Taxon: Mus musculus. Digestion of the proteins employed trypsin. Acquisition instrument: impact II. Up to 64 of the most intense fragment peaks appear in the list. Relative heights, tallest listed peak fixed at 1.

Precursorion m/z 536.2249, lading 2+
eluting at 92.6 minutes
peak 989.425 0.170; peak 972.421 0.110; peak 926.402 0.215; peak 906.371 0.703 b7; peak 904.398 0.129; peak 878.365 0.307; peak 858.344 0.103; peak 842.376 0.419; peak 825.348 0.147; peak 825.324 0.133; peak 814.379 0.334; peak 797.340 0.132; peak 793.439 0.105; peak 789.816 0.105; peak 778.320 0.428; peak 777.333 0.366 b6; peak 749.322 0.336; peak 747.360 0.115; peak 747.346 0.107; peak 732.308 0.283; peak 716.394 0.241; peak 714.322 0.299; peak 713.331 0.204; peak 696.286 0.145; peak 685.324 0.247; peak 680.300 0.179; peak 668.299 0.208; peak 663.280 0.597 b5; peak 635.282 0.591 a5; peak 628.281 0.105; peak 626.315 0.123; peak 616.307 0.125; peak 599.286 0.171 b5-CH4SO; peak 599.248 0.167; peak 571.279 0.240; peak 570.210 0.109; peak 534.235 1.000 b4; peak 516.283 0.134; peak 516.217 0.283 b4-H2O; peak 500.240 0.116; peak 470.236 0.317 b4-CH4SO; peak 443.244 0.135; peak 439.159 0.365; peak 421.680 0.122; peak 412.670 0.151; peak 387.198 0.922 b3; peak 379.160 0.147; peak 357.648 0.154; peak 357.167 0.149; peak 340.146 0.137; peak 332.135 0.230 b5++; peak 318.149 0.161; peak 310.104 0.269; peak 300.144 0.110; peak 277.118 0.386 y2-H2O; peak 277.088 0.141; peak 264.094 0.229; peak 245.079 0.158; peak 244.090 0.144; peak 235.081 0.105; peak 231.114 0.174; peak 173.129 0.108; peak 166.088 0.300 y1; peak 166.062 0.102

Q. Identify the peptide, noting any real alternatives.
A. RTEM[Oxidation]ENEF, probability 95%